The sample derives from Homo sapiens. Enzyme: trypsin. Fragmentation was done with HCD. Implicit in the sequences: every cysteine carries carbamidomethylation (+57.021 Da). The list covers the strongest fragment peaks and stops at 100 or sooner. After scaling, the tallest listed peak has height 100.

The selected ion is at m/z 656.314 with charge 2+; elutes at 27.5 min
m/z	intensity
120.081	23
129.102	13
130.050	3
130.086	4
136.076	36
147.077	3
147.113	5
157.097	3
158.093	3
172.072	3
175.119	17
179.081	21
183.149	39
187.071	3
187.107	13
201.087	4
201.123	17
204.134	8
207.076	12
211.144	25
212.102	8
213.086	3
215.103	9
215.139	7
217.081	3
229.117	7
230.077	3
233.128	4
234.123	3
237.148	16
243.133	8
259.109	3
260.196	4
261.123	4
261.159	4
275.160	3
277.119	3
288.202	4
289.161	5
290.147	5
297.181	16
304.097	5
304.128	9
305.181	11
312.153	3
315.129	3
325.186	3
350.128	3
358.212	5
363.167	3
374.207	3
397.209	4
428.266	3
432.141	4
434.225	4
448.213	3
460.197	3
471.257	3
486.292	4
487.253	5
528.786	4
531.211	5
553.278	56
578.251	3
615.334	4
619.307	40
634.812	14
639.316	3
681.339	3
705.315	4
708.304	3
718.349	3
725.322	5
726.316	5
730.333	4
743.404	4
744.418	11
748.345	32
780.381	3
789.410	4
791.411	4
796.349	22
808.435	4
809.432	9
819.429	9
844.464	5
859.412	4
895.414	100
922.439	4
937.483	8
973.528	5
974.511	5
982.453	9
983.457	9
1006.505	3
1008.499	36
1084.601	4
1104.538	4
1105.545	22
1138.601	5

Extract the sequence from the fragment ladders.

The precursor m/z of 656.314 at charge 2+ translates to a neutral mass of 1310.613 Da.

y series read C-terminus first; origin at water plus a proton (19.018):
y1 147.113: +128.095 = K
y2 204.134: +57.021 = G
y3 305.181: +101.047 = T
y4 434.225: +129.044 = E
y6 619.307: +185.082 = possibly A + N, or G + Q (order not shown)
y7 748.345: +129.038 = E
y8 895.414: +147.069 = F
y9 1008.499: +113.085 = L/I
y10 1105.545: +97.046 = P
Gap between the last y ion and the whole peptide (MH+): 206.08 = Y with the terminal +43.01

We read the b series from the N-terminus, starting from a proton (1.007):
b1 207.076: +206.069 = Y with the terminal +43.01
b2 304.128: +97.052 = P

From these steps alone: [Carbamyl]-YPLFE[185.082 Da]ETGK. Any L could be I.

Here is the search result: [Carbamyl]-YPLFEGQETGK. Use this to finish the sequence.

- GQ: calculated 185.080, observed 185.082
The peptide's calculated mass is 1310.614 Da.

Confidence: high
Fragment ions: {"895.41": "y8", "553.28": "y10++", "619.31": "y6", "183.15": "int(PL-CO)", "1008.50": "y9", "136.08": "Y immonium", "748.35": "y7", "211.14": "int(PL)", "120.08": "F immonium", "1105.55": "y10", "179.08": "a1", "187.11": "y2-NH3", "129.10": "y1-H2O", "207.08": "b1", "305.18": "y3", "304.13": "b2", "204.13": "y2", "147.11": "y1", "487.25": "int(PLFE)", "358.21": "int(PLF)", "434.23": "y4", "261.16": "int(LF)", "130.09": "y1-NH3", "730.33": "y7-H2O", "187.07": "int(EG)", "448.21": "y8++", "259.11": "int(FE-H2O)", "315.13": "int(EGQ)", "277.12": "int(FE)"}